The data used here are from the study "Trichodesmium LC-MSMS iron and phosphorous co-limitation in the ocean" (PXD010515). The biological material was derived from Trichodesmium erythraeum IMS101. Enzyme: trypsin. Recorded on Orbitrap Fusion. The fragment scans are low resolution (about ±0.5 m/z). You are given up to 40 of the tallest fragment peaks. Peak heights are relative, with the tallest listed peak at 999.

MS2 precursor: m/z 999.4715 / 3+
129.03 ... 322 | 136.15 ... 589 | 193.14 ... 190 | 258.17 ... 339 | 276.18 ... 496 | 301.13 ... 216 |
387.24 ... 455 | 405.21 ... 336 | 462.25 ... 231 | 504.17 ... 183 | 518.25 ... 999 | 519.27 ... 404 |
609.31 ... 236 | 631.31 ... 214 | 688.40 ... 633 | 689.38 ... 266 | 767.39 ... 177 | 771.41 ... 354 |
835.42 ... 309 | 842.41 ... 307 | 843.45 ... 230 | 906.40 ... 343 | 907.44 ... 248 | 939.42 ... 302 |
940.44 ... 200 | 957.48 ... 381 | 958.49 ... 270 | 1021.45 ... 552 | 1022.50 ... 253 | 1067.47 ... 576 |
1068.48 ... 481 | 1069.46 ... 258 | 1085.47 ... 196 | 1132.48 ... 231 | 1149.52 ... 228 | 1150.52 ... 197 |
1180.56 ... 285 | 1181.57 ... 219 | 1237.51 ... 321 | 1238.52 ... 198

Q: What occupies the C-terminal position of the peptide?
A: That is lysine (K).

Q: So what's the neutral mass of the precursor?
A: M = (m/z − 1.00728) × 3 = 2995.393 Da.

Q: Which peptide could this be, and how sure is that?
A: KVAYFGTGDQIGYADNFQDAM(ox)GILEEK
How sure: confident, 99%
Other possibilities: -

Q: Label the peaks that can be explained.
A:
y2: 276.18
y3: 405.21
y4: 518.25
y5: 631.31
y6: 688.40
y7: 835.42
y8: 906.40
y9: 1021.45
y10: 1149.52
b4: 462.25
b5: 609.31
b7: 767.39
b9: 939.42
b10: 1067.47
b11: 1180.56
b12: 1237.51
y1-H2O: 129.03
y10-NH3: 1132.48
imm(Y): 136.15
y4 isotope: 519.27
y6 isotope: 689.38
y8 isotope: 907.44
b9 isotope: 940.44
y9 isotope: 1022.50
b10 isotope: 1068.48
y10 isotope: 1150.52
b11 isotope: 1181.57
b12 isotope: 1238.52

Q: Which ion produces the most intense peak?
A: m/z 518.25 is assigned as y4, that is, the last 4 residues (LEEK), charge 1+.

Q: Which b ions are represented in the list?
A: b4, b5, b7, b9, b10, b11 and b12.